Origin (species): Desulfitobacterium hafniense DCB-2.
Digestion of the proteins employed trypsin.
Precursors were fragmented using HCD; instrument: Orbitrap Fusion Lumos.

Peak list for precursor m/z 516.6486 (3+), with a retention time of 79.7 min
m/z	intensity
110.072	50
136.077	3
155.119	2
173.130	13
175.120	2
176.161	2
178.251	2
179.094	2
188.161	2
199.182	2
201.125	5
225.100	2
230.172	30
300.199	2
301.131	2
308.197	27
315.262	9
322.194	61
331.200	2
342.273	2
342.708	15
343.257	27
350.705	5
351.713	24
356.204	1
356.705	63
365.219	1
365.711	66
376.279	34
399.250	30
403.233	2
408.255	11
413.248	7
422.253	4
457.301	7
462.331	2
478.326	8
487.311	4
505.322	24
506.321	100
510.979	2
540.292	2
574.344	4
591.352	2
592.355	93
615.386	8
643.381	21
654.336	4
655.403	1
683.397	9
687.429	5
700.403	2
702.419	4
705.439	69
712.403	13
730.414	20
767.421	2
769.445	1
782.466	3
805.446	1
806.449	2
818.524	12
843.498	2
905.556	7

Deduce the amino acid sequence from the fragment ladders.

For precursor m/z 516.6486 and charge 3+: neutral mass 1546.924 Da.

From the C-terminus, the y series, with water plus one proton (19.018) as its origin:
y1 376.279: +357.261 = K(+229.16)
y2 505.322: +129.043 = E
y3 592.355: +87.033 = S
y4 705.439: +113.084 = L/I
y5 818.524: +113.085 = L/I
y6 905.556: +87.032 = S
The gap from the last y ion to the whole peptide (MH+) is 642.38, which corresponds to a gap that this step does not resolve

b series, reading in from the N-terminus, initial value a proton (1.007):
b1 343.257: +342.250 = L/I with the terminal +229.16
b2 506.321: +163.064 = Y
b3 643.381: +137.060 = H
b4 730.414: +87.033 = S
b5 843.498: +113.084 = L/I

The match is (+229.16)-IYHSILSEK(+229.16) (calculated mass 1546.912 Da). Caveat: nothing in these steps tells L from I.

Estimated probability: 99%
Matched peaks: 376.279 -> y1, 505.322 -> y2, 592.355 -> y3, 705.439 -> y4, 818.524 -> y5, 905.556 -> y6, 343.257 -> b1, 506.321 -> b2, 643.381 -> b3, 322.194 -> b3^2, 730.414 -> b4, 365.711 -> b4^2, 843.498 -> b5, 422.253 -> b5^2, 487.311 -> y2-H2O, 574.344 -> y3-H2O, 687.429 -> y4-H2O, 712.403 -> b4-H2O, 356.705 -> b4-H2O^2, 413.248 -> b5-H2O^2, 315.262 -> a1, 478.326 -> a2, 615.386 -> a3, 702.419 -> a4, 173.130 -> int. SI-CO, 201.125 -> int. SI, 225.100 -> int. HS, 301.131 -> int. YH, 110.072 -> Imm-H, 136.077 -> Imm-Y, 230.172 -> cleaved tag